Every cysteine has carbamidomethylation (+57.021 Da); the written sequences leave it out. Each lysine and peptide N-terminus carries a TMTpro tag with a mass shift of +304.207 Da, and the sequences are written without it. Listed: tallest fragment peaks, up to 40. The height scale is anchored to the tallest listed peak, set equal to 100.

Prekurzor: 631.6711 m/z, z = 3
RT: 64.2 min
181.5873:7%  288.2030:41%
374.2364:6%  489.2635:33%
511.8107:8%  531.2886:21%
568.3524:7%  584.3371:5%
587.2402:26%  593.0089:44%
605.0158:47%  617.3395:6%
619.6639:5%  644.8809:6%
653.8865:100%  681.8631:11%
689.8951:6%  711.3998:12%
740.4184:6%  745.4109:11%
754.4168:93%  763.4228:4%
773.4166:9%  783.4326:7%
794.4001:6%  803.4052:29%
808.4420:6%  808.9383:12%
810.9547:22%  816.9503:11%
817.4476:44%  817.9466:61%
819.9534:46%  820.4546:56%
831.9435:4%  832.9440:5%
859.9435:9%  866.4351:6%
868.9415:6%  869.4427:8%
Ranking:
- S[Phospho]DTKLENEIR, firm
PTMs: phosphorylation on S1
Explained intensity: 52%
Bond coverage: 7 of 9
Measured neutral mass: 1891.991 Da
Matched peaks: {"y2": 288.20, "y4": 531.29, "y6": 773.42, "y8(2+)": 653.89, "y9(2+)": 711.40, "b2": 587.24, "b5(2+)": 617.34, "b6(2+)": 681.86, "b8(2+)": 803.41, "b9(2+)": 859.94, "y8-H2O(2+)": 644.88, "b2-H3PO4": 489.26, "b4-H3PO4(2+)": 511.81, "b5-H3PO4(2+)": 568.35, "b7-H3PO4(2+)": 689.90, "b8-H3PO4(2+)": 754.42, "b8-H2O(2+)": 794.40, "b9-H3PO4(2+)": 810.95}

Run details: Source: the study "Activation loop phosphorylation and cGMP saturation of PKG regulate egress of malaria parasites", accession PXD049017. Sample: Plasmodium falciparum 3D7. Experimental condition: strain: 3D7; material: schizonts; treatment: compound 2 for 2 h then washout for 15 min; extract: phosphopeptides (SMOAC TiO2 and Fe-NTA), high pH reversed-phase fraction; tmt mix: PKG-GFP control, pkg T695A and pkg T695E lines (rapamycin treated), 3 biological x 2 technical replicates; fraction: 4. Peptides were produced with trypsin as the protease. Fragmentation was carried out by CID, with Orbitrap Eclipse as the instrument.